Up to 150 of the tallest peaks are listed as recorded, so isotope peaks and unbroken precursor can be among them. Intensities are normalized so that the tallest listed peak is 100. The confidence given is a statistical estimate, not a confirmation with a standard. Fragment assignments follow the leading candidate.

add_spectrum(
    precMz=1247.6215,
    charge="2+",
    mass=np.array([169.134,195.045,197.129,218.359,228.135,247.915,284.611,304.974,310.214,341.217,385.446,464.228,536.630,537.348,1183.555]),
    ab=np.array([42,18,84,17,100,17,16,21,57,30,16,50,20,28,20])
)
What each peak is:
| m/z | ion |
|---|---|
| 169.13 | PV-28 internal |
| 197.13 | PV internal |
| 228.14 | b2 |
| 310.21 | IPV internal |
| 341.22 | b3 |
| 464.23 | y4 |
| 537.35 | b5 |
| 1183.56 | y11 |
Likeliest peptide: LNIPVISAGMDTVTESAM[Oxidation]AIAM[Oxidation]AR
How sure: tentative, 55%

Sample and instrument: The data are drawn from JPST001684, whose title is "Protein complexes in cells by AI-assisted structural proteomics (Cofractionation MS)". The sample analysed here came from Bacillus subtilis subsp. subtilis str. 168. Experimental condition: strain: 168. The digesting enzyme was trypsin. Instrument = Q Exactive.